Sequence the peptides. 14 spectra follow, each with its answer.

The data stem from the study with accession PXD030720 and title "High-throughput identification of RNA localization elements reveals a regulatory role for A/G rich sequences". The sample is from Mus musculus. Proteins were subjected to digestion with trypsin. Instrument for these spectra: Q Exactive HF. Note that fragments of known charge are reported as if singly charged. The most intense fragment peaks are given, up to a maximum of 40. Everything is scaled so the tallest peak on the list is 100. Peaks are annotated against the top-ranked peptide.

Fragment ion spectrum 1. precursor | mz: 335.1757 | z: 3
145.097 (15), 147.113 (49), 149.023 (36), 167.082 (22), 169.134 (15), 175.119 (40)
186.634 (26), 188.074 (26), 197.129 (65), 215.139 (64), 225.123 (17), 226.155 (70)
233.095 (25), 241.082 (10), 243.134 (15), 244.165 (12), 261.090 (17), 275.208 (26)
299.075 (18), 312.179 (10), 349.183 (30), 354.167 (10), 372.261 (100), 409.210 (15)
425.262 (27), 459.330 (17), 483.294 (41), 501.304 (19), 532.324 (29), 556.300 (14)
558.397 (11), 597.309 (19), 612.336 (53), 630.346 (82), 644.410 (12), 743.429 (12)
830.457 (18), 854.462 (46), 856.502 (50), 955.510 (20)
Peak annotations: 147.113 (y1 +K), 275.208 (y2 +K), 372.261 (y3 +P), 186.634 (y3++), 501.304 (y4 +E), 630.346 (y5 +E), 743.429 (y6 +I), 261.090 (b2 +ME), 483.294 (y4-H2O), 612.336 (y5-H2O), 854.462 (y7-H2O), 233.095 (a2), 215.139 (internal EI-CO), 225.123 (internal EI-H2O), 226.155 (internal PK), 243.134 (internal EI)
Ranking:
1. MEIEEPKK: 99%
Formula: C43H74N10O15S
Calculated mass: 1002.5056 Da
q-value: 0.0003

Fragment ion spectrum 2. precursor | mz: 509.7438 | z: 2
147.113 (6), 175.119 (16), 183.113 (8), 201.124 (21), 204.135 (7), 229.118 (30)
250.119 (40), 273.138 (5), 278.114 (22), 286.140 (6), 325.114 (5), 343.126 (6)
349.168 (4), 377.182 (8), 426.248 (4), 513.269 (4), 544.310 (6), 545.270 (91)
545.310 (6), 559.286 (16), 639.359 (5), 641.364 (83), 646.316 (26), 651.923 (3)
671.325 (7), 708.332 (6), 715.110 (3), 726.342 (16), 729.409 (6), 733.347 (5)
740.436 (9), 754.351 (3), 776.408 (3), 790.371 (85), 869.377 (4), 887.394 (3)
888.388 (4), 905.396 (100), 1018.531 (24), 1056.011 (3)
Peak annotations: 175.119 (y1 +R), 545.270 (y5), 273.138 (y5++), 646.316 (y6 +T), 733.347 (y7 +S), 790.371 (y8 +G), 905.396 (y9 +D), 229.118 (b2 +ID), 286.140 (b3 +G), 887.394 (y9-H2O), 201.124 (a2)
Ranking:
1. IDGSTPSADR: 99%
Formula: C40H67N13O18
Calculated mass: 1017.4727 Da
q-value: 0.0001

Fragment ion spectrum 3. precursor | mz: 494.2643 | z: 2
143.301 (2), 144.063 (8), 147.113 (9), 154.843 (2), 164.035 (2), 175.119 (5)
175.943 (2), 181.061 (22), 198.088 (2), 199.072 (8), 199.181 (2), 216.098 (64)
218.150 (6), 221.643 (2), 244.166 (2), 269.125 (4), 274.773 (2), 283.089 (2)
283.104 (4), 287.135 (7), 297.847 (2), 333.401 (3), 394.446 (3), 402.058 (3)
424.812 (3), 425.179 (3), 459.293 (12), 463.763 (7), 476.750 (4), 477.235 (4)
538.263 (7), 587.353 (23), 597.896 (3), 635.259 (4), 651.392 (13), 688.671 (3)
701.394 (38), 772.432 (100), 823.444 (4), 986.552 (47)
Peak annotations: 147.113 (y1 +K), 218.150 (y2 +A), 459.293 (y5 +GAL), 587.353 (y7 +GA), 701.394 (y8 +N), 772.432 (y9 +A), 216.098 (b2 +SQ), 287.135 (b3 +A), 198.088 (b2-H2O), 199.072 (b2-NH3), 269.125 (b3-H2O)
Ranking:
1. SQANGAGALAK: 99%
Formula: C40H70N14O15
Calculated mass: 986.5145 Da
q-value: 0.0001

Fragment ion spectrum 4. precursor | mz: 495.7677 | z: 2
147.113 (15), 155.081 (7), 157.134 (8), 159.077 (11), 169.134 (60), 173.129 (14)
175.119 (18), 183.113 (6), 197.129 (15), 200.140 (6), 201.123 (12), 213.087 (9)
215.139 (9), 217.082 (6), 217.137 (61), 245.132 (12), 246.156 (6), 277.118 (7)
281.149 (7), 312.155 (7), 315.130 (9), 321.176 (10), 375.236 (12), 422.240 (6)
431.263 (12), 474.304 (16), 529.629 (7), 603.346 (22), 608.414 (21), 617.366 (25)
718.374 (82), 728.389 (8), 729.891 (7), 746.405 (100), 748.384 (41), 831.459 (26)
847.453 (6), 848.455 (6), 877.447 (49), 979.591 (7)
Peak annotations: 147.113 (y1 +K), 431.263 (y4 +NGL), 617.366 (y6 +SV), 746.405 (y7 +E), 877.447 (y8 +M), 245.132 (b2 +IM), 728.389 (y7-H2O), 217.137 (a2)
Ranking:
1. IMESVNGLK: 99%
Formula: C42H75N11O14S
Calculated mass: 989.5216 Da
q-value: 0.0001

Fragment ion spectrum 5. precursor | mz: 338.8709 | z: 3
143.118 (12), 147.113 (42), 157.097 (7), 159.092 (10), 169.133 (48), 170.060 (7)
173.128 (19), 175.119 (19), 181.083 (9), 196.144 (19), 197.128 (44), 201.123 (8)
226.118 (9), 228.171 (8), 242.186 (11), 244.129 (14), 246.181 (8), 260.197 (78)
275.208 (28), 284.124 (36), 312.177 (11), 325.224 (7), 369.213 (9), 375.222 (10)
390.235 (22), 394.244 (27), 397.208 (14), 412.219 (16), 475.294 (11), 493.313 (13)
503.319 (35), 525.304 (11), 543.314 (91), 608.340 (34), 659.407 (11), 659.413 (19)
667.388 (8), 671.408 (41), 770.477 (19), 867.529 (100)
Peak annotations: 147.113 (y1 +K), 260.197 (y2 +L), 375.222 (y3 +D), 543.314 (y5 +PA), 671.408 (y6 +K), 770.477 (y7 +V), 867.529 (y8 +P), 242.186 (y2-H2O), 525.304 (y5-H2O), 312.177 (b6-NH3++), 169.133 (internal PV-CO), 197.128 (internal PV), 228.171 (internal VK), 284.124 (internal PAD), 325.224 (internal PVK), 397.208 (internal PADL), 412.219 (internal KPAD), 493.313 (internal PVKPA), 608.340 (internal PVKPAD)
Ranking:
1. FPVKPADLK: 99%
Formula: C49H79N11O12
Calculated mass: 1013.5910 Da
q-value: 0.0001

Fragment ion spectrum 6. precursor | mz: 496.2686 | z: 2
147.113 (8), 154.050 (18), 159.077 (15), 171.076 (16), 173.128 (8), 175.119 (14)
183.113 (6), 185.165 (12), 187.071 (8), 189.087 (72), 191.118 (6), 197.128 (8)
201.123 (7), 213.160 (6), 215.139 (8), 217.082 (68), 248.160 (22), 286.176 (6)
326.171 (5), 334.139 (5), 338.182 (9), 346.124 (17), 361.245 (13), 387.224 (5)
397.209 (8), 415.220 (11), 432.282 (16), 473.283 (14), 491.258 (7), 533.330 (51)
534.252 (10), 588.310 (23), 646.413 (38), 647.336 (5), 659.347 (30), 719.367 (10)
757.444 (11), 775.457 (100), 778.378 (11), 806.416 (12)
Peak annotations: 147.113 (y1 +K), 248.160 (y2 +T), 361.245 (y3 +L), 432.282 (y4 +A), 533.330 (y5 +T), 646.413 (y6 +I), 775.457 (y7 +E), 217.082 (b2 +SE), 346.124 (b3 +E), 757.444 (y7-H2O), 189.087 (a2), 197.128 (internal IT-H2O), 215.139 (internal IT), 286.176 (internal ITA), 387.224 (internal TALT), 415.220 (internal EITA)
Ranking:
1. SEEITALTK: 99%
Formula: C42H74N10O17
Calculated mass: 990.5233 Da
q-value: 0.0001

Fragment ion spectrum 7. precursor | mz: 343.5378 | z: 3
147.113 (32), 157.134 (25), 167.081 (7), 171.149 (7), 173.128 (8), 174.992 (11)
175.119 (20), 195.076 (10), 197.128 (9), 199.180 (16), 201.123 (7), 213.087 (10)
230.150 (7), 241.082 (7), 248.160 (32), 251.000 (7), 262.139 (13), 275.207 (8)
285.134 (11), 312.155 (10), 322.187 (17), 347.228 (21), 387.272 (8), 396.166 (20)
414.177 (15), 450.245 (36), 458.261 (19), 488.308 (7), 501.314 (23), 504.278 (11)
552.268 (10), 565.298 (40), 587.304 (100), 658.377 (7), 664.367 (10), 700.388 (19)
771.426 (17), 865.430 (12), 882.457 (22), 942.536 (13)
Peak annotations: 147.113 (y1 +K), 248.160 (y2 +T), 347.228 (y3 +V), 658.377 (y6 +PDV), 230.150 (y2-H2O), 565.298 (b5-H2O), 664.367 (b6-H2O), 312.155 (internal PDV)
Ranking:
1. ELKPDVVTK: 99%
Formula: C46H81N11O15
Calculated mass: 1027.5914 Da
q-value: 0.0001

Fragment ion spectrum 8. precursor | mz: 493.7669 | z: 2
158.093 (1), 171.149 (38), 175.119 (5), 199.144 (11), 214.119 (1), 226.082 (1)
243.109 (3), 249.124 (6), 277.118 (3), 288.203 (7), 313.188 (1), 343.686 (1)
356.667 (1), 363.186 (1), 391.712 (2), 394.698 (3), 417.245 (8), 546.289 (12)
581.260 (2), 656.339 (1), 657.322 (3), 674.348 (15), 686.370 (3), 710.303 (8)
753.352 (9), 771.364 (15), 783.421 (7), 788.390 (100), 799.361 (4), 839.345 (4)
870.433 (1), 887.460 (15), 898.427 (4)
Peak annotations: 175.119 (y1 +R), 288.203 (y2 +L), 417.245 (y3 +E), 546.289 (y4 +E), 674.348 (y5 +Q), 788.390 (y6 +N), 394.698 (y6++), 887.460 (y7 +V), 199.144 (b2 +VV), 313.188 (b3 +N), 158.093 (y1-NH3), 656.339 (y5-H2O), 657.322 (y5-NH3), 771.364 (y6-NH3), 870.433 (y7-NH3), 171.149 (a2), 214.119 (internal VN), 243.109 (internal NQ)
Ranking:
1. VVNQEELR: 99%
Formula: C41H71N13O15
Calculated mass: 985.5193 Da
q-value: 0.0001

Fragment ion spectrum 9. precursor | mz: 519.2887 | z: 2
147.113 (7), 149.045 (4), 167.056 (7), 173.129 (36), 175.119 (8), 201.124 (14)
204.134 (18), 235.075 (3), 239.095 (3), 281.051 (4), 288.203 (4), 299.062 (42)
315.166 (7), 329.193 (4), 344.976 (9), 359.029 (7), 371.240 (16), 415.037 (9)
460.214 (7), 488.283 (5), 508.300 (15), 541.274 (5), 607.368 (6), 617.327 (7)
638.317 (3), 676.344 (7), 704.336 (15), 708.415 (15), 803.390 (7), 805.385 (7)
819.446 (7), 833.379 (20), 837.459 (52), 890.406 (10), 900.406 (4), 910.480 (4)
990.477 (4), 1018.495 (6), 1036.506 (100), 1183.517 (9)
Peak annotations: 175.119 (y1 +R), 371.240 (y3 +PV), 508.300 (y4 +H), 607.368 (y5 +V), 708.415 (y6 +T), 837.459 (y7 +E), 201.124 (b2 +TV), 819.446 (y7-H2O), 173.129 (a2)
Ranking:
1. TVETVHPVR: 99%
Formula: C45H76N14O14
Calculated mass: 1036.5665 Da
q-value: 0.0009

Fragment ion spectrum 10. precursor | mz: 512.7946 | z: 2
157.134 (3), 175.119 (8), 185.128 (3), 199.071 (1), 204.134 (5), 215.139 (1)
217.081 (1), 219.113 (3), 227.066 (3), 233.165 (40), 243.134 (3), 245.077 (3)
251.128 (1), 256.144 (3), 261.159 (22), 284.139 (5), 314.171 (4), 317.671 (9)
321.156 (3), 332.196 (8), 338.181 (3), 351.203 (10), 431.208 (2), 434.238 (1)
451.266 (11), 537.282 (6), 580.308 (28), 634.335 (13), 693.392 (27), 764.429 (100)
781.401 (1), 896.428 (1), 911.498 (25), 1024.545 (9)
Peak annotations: 175.119 (y1 +R), 338.181 (y2 +Y), 451.266 (y3 +I), 580.308 (y4 +E), 693.392 (y5 +I), 764.429 (y6 +A), 911.498 (y7 +F), 261.159 (b2 +LF), 332.196 (b3 +A), 321.156 (y2-NH3), 434.238 (y3-NH3), 233.165 (a2), 157.134 (internal AI-CO), 185.128 (internal AI), 215.139 (internal IE-CO), 219.113 (internal FA), 243.134 (internal IE), 314.171 (internal AIE)
Ranking:
1. LFAIEIYR: 99%
Formula: C50H77N11O12
Calculated mass: 1023.5753 Da
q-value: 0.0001

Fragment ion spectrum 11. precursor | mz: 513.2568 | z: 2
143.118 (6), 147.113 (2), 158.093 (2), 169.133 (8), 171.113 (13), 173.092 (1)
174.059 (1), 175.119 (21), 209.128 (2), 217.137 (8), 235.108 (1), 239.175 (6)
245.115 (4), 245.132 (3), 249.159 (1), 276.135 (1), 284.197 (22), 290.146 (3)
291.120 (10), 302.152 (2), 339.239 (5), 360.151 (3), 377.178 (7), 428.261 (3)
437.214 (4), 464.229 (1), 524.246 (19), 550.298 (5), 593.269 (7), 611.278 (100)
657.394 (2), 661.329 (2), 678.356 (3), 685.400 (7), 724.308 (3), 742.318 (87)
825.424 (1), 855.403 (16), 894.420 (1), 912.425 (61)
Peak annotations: 175.119 (y1 +R), 290.146 (y2 +D), 377.178 (y3 +S), 524.246 (y4 +F), 611.278 (y5 +S), 742.318 (y6 +M), 855.403 (y7 +L), 912.425 (y8 +G), 171.113 (b2 +LG), 284.197 (b3 +L), 158.093 (y1-NH3), 360.151 (y3-NH3), 593.269 (y5-H2O), 724.308 (y6-H2O), 894.420 (y8-H2O), 143.118 (a2), 217.137 (internal LM-CO), 235.108 (internal SF), 245.132 (internal LM), 302.152 (internal GLM)
Ranking:
1. LGLMSFSDR: 99%
Formula: C44H72N12O14S
Calculated mass: 1024.5012 Da
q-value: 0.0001

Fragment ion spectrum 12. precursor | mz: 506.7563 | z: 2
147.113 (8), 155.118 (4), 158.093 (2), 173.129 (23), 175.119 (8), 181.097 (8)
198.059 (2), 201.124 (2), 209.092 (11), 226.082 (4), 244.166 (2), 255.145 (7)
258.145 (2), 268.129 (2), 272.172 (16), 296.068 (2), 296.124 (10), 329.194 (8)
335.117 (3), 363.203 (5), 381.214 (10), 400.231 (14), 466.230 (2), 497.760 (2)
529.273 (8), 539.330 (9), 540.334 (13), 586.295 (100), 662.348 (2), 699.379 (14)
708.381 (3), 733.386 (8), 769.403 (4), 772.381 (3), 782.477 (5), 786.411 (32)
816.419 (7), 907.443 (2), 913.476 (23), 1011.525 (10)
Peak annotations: 175.119 (y1 +R), 272.172 (y2 +P), 400.231 (y3 +Q), 529.273 (y4 +E), 586.295 (y5 +G), 699.379 (y6 +L), 786.411 (y7 +S), 158.093 (y1-NH3), 255.145 (y2-NH3), 209.092 (b2-H2O), 296.124 (b3-H2O), 466.230 (b5-H2O), 173.129 (internal SL-CO), 201.124 (internal SL), 258.145 (internal SLG)
Ranking:
1. EPSLGEQPR: 99%
Formula: C42H69N13O16
Calculated mass: 1011.4985 Da
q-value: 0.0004

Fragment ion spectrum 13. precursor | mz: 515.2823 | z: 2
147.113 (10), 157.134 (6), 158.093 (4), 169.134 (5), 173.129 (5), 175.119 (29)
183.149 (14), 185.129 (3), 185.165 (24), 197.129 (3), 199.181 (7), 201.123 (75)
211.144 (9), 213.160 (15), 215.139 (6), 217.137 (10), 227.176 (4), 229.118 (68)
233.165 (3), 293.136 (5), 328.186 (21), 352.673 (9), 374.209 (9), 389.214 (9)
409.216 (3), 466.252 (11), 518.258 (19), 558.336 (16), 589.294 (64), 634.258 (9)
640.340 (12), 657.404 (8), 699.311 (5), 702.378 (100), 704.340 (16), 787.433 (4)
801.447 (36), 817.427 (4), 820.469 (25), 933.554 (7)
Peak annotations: 175.119 (y1 +R), 389.214 (y3 +VD), 518.258 (y4 +E), 589.294 (y5 +A), 702.378 (y6 +L), 801.447 (y7 +V), 229.118 (b2 +DL), 328.186 (b3 +V), 158.093 (y1-NH3), 201.123 (a2), 157.134 (internal LA-CO), 185.129 (internal LA), 185.165 (internal LV-CO), 213.160 (internal LV)
Ranking:
1. DLVLAEVDR: 99%
Formula: C44H76N12O16
Calculated mass: 1028.5502 Da
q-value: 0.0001

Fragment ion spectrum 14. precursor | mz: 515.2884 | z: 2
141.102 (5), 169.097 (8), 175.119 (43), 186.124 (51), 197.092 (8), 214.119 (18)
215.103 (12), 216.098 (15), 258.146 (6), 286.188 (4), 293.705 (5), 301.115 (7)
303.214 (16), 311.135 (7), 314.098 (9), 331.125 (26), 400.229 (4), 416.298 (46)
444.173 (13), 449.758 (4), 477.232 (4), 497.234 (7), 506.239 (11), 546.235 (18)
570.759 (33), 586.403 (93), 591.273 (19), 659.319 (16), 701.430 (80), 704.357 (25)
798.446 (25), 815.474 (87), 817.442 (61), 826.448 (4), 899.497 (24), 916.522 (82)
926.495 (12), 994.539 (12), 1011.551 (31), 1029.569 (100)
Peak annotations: 175.119 (y1 +R), 303.214 (y2 +K), 416.298 (y3 +L), 586.403 (y5 +AV), 293.705 (y5++), 701.430 (y6 +D), 815.474 (y7 +N), 916.522 (y8 +T), 215.103 (b2 +[+42.0106]-AT), 444.173 (b4 +ND), 286.188 (y2-NH3), 798.446 (y7-NH3), 899.497 (y8-NH3), 449.758 (y8-H2O++), 197.092 (b2-H2O), 311.135 (b3-H2O), 1029.569 (prec), 216.098 (internal TN), 301.115 (internal NDA), 331.125 (internal TND)
Ranking:
1. [+42.0106]-ATNDAVLKR: 99%
Formula: C43H76N14O15
Calculated mass: 1028.5615 Da
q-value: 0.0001